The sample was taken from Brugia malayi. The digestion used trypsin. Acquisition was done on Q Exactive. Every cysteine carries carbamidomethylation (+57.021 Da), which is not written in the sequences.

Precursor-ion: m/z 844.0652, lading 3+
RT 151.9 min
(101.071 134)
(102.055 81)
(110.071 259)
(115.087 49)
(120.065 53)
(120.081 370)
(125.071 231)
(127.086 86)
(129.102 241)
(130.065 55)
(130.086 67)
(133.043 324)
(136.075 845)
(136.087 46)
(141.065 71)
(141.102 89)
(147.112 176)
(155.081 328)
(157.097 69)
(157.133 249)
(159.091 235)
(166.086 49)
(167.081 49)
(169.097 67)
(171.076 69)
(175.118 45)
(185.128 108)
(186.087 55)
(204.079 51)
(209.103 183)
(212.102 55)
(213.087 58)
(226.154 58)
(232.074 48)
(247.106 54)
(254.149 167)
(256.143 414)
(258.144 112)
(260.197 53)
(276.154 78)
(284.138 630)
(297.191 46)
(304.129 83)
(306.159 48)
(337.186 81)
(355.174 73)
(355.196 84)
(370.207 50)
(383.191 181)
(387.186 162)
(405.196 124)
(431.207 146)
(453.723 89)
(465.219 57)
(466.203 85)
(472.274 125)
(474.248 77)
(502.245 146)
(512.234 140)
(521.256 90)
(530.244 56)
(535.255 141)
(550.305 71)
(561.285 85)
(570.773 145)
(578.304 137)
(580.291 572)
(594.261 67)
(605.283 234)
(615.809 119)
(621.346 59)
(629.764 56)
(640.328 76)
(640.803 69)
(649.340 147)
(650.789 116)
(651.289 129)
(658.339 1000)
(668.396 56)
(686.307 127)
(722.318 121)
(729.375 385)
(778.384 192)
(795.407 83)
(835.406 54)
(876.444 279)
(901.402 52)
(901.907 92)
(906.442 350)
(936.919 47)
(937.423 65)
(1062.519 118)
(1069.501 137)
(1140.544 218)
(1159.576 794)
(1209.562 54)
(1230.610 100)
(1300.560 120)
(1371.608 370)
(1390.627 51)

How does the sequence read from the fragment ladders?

The precursor ion at m/z 844.0652 carries charge 3+, so its neutral mass is 2529.174 Da.

y-ion ladder, read starting at the C-terminus, from H2O plus a proton (19.018):
y1 147.112: +128.094 = K
y2 276.154: +129.042 = E
y3 405.196: +129.042 = E
y(n) 561.285: +156.089 = a gap that fits R, or G + V (order open)
y(n) 658.339: +97.054 = P
y(n) 729.375: +71.036 = A
y(n) 876.444: +147.069 = F
y(n) 1062.519: +186.075 = W
y(n) 1159.576: +97.057 = P
y(n) 1230.610: +71.034 = A
MH+ - last y ion: 1299.57 = a gap, left open

b-ion series, N-terminus onward, starting at 1.007 (a proton):
b2 185.128: +184.121 = a gap that fits A + L/I (order open)
b4 370.207: +185.079 = a gap that fits A + N, or G + Q (order open)
b6 578.304: +208.097 = a gap that fits A + H (order open)
b7 649.340: +71.036 = A
b8 778.384: +129.044 = E
b9 906.442: +128.058 = Q
b10 1069.501: +163.059 = Y
b11 1140.544: +71.043 = A
b12 1300.560: +160.016 = C(+57.02)
b13 1371.608: +71.048 = A

Reading, N- to C-terminus: <184.121><185.079><208.097>AEQYACAPWFAP<156.089>EEK (unresolved stretches are given as masses).

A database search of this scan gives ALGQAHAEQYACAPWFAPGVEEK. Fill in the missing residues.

184.121 Da is AL, whose residues add up to 184.121.
185.079 Da is GQ, whose residues add up to 185.080.
208.097 Da is AH, whose residues add up to 208.096.
156.089 Da is GV, whose residues add up to 156.090.
Calculated mass 2529.175 Da; observed 2529.174 Da.

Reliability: high, 99%
Peak annotations: y1 (147.11); y2 (276.15); y3 (405.20); y5 (561.29); y6 (658.34); y7 (729.38); y8 (876.44); y9 (1062.52); y10 (1159.58); y10^2 (580.29); y11 (1230.61); y11^2 (615.81); b2 (185.13); b4 (370.21); b6 (578.30); b7 (649.34); b8 (778.38); b9 (906.44); b9^2 (453.72); b10 (1069.50); b10^2 (535.26); b11 (1140.54); b11^2 (570.77); b12 (1300.56); b12^2 (650.79); b13 (1371.61); b13^2 (686.31); b16^2 (901.40); b17^2 (936.92); y1-18 (129.10); y1-17 (130.09); y2-18 (258.14); y3-18 (387.19); y6-18 (640.33); a2 (157.13); a6 (550.31); a7 (621.35); int. PG-28 (127.09); int. AP-28 (141.10); int. PG (155.08); int. GV (157.10); int. AP (169.10); int. GQ (186.09); int. AC-28 (204.08); int. AH (209.10); int. AC (232.07); int. PGV (254.15); int. PW-28 (256.14); int. PW (284.14); int. APW (355.17); int. PGVE (383.19); int. PWF (431.21); int. HAEQ (466.20); int. APWF (502.25); int. PGVEE (512.23); immonium Q (101.07); immonium E (102.06); immonium H (110.07); immonium F (120.08); immonium C(cam) (133.04); immonium Y (136.08); immonium W (159.09); b12^2 iso1 (651.29); b16^2 iso1 (901.91); b17^2 iso1 (937.42)